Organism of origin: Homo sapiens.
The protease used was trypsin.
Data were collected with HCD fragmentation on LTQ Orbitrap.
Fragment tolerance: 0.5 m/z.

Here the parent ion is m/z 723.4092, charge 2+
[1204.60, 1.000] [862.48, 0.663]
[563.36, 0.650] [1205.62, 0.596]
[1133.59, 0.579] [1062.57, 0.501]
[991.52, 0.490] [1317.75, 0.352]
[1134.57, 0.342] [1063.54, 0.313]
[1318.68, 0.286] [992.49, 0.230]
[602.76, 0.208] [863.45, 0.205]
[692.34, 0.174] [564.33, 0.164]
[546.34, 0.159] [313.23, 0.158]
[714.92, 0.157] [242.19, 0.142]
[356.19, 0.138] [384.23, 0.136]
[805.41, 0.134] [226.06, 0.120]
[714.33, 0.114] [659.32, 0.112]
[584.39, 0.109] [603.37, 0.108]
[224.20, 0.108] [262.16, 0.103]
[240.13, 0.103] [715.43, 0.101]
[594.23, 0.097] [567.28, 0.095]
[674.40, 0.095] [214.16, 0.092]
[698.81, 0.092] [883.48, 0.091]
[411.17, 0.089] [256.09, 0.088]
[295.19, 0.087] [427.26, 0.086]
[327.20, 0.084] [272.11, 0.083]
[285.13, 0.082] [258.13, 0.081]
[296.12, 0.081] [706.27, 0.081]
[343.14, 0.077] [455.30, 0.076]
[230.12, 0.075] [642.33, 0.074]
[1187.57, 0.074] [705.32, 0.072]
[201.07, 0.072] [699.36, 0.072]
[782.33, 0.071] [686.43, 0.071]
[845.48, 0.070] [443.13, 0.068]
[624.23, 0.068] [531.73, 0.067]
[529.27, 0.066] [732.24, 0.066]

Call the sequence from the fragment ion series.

Converting the precursor at m/z 723.4092 (2+) to neutral mass gives 1444.804 Da.

y-ion ladder, read starting at the C-terminus, from H2O plus a proton (19.018):
y(n) 563.36: +544.34 = a gap, not read here
y(n) 692.34: +128.98 = E
y(n) 805.41: +113.07 = L/I
y(n) 862.48: +57.07 = G
y(n) 991.52: +129.04 = E
y(n) 1062.57: +71.05 = A
y(n) 1133.59: +71.02 = A
y(n) 1204.60: +71.01 = A
y(n) 1317.75: +113.15 = L/I
Gap from the last y ion to MH+: 128.06 = K/Q

b series, read from the N-terminus, starting from a proton (1.007):
b2 242.19: +241.18 = maybe K/Q + L/I; order not shown
b3 313.23: +71.04 = A
b4 384.23: +71.00 = A
b5 455.30: +71.07 = A
b6 584.39: +129.09 = E
b(n) 883.48: +299.09 = maybe L/I + W; order not shown
Step from the last b ion to MH+ less water: 544.32 = a gap, not read here

These singly charged ions give only part of the sequence: (K/Q)LAAAEGLE[544.34]. Mass does not tell L from I, so L stands for either.

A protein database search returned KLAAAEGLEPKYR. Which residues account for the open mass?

- PKYR: calculated 544.312, observed 544.34
Its calculated mass is 1444.804 Da, and the precursor gives 1444.804.

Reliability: 0.99
Interpreted peaks:
563.36 y4
692.34 y5
805.41 y6
862.48 y7
991.52 y8
1062.57 y9
531.73 y9^2
1133.59 y10
1204.60 y11
602.76 y11^2
1317.75 y12
659.32 y12^2
242.19 b2
313.23 b3
384.23 b4
455.30 b5
584.39 b6
883.48 b9
546.34 y4-17
674.40 y5-18
845.48 y7-17
1187.57 y11-17
224.20 b2-18
295.19 b3-18
624.23 b7-17
214.16 a2
285.13 a3
356.19 a4
427.26 a5
567.28 b6-17 or y10^2
714.33 prec-18^2
564.33 y4+i
863.45 y7+i
992.49 y8+i
1063.54 y9+i
1134.57 y10+i
1205.62 y11+i
1318.68 y12+i